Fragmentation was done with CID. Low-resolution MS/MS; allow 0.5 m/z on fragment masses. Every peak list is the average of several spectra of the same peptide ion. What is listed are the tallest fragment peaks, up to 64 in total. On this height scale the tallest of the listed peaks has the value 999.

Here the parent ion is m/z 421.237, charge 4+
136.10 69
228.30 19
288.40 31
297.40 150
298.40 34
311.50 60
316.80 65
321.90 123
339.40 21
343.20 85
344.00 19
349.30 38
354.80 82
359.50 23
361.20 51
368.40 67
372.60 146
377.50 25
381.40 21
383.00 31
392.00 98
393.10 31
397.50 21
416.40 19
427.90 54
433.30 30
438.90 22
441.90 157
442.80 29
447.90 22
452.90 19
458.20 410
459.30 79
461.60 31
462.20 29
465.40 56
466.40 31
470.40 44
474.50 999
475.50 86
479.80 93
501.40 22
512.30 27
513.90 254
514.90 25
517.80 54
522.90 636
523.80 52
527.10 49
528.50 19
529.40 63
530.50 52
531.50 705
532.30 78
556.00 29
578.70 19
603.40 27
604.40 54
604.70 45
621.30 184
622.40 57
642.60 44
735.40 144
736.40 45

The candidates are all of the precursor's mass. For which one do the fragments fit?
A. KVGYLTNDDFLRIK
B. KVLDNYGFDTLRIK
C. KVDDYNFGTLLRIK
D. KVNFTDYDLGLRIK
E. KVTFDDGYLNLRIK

The answer is C, KVDDYNFGTLLRIK. The matched b and y ions number 7 for A, 10 for B, 19 for C, 6 for D and 7 for E.

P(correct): 0.99
Identified fragments:
m/z 136.10: immonium Y
m/z 321.90: y5^2
m/z 343.20: b3
m/z 354.80: y9^3
m/z 372.60: y6^2
m/z 392.00: y7-18^2
m/z 416.40: y3
m/z 441.90: b7^2
m/z 458.20: b4
m/z 459.30: b4 M+1
m/z 474.50: y8^2
m/z 529.40: y4
m/z 531.50: y9^2
m/z 621.30: b5
m/z 622.40: b5 M+1
m/z 735.40: b6
m/z 736.40: b6 M+1